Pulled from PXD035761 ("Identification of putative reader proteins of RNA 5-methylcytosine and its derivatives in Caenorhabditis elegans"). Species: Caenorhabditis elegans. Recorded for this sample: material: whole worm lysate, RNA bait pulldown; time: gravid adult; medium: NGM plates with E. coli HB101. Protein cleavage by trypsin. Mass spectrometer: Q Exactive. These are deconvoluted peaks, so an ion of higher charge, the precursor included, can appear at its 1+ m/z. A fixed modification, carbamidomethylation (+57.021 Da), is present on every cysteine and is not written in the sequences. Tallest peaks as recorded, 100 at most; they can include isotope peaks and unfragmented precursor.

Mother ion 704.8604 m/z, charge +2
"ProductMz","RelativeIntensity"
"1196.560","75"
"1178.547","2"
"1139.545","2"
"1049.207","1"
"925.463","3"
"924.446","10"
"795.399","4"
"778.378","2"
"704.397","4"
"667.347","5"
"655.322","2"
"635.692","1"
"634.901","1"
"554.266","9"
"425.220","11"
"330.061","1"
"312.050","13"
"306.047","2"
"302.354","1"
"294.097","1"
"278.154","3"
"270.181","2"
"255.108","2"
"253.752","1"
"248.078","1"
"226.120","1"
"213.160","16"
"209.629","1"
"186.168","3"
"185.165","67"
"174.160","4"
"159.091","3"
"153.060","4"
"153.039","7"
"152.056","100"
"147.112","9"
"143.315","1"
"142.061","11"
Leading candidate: VIGSQEQLEFMK
Reliability: almost certain, 99%
Formula: C62H101N15O20S | Calculated mass: 1407.7068 Da | Error: -0.4 ppm | Cleavages seen: 10 of 11 | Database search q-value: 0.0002 | From protein: Acetyl-CoA carboxylase (pod-2, H2L0M0) | Residues: 1363-1374 | Protein's organism: Caenorhabditis elegans | Neutral mass: 1407.706 Da | Residues whose order the peaks leave open: S4-Q5
Fragment assignments: 147.112 is y1; 185.165 is a2; 186.168 is a2 isotope; 213.160 is b2; 270.181 is b3; 278.154 is y2; 425.220 is y3; 554.266 is y4; 655.322 is y11++; 667.347 is y5; 778.378 is y6-NH3; 795.399 is y6; 924.446 is y7; 1139.545 is y9; 1178.547 is y10-H2O; 1196.560 is y10